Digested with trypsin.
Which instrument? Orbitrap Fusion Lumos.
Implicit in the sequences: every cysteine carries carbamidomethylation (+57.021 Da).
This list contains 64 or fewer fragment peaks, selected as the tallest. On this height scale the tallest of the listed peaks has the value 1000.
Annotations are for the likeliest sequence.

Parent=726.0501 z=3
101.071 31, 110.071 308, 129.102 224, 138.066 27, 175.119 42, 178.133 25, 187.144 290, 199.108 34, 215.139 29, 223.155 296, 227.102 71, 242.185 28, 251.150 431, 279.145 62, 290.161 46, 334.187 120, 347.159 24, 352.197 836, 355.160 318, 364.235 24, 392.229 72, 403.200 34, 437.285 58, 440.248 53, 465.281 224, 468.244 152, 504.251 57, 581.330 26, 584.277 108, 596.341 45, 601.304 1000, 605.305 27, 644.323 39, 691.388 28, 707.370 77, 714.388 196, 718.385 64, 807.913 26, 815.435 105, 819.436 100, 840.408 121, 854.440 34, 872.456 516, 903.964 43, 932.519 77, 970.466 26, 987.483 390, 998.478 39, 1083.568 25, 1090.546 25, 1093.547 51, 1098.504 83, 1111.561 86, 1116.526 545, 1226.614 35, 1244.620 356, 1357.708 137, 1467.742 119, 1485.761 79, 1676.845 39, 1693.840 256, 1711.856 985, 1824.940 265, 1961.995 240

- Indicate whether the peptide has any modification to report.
  No, nothing to report.

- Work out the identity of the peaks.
  101.071: imm Q
110.071: imm H
175.119: y1
187.144: a2
199.108: int. PT
215.139: b2
223.155: int. IH-CO
227.102: int. PE
242.185: int. LK
251.150: int. IH
334.187: b3-H2O
352.197: b3
355.160: int. PEQ
364.235: int. IHL
403.200: y3
437.285: a4
465.281: b4
468.244: int. LPEQ
504.251: y4
584.277: y5-NH3
596.341: int. PEQLK
601.304: y5
714.388: y6
807.913: y14 2+
815.435: y7
819.436: b7
854.440: y8-H2O
872.456: y8
903.964: y16-H2O 2+
932.519: b8
987.483: y9
1116.526: y10
1226.614: y11-H2O
1244.620: y11
1357.708: y12
1467.742: y13-H2O
1485.761: y13
1693.840: y15-H2O
1711.856: y15
1824.940: y16
1961.995: y17

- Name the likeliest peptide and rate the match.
  TIHLPEQLKEDGTLPTNNR [99%]

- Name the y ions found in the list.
  y1, y3, y4, y5, y6, y7, y8, y9, y10, y11, y12, y13, y14, y15, y16 and y17.

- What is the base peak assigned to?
  m/z 601.304 is due to y5, that is, the last 5 residues (PTNNR), charge 1+.